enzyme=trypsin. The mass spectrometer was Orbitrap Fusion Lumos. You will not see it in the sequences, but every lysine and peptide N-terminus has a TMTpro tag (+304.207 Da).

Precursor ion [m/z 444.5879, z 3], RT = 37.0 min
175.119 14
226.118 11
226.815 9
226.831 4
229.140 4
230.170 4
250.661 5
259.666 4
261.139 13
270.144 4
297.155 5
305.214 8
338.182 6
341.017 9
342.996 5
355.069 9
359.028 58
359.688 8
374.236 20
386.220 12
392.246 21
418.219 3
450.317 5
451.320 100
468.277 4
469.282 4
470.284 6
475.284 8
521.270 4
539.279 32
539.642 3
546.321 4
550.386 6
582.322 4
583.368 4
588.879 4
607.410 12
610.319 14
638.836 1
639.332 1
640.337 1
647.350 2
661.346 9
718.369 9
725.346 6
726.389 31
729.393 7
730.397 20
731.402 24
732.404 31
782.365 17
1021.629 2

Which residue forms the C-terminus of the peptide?
The residue is lysine (K).

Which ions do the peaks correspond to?
m/z 451.320: y1
m/z 550.386: y2
m/z 607.410: y3
m/z 392.246: b1
m/z 539.279: b2
m/z 610.319: b3
m/z 725.346: b4
m/z 782.365: b5
m/z 475.284: b2-64
m/z 521.270: b2-18
m/z 546.321: b3-64
m/z 661.346: b4-64
m/z 718.369: b5-64
m/z 582.322: a3
m/z 305.214: cleaved tag

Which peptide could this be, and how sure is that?
SM(ox)ADGVK (prob. 0.99)

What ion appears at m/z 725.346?
m/z 725.346 is b4: the first 4 residues (SMAD), charge 1+.

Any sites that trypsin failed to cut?
It has none.

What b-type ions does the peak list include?
b1, b2, b3, b4 and b5.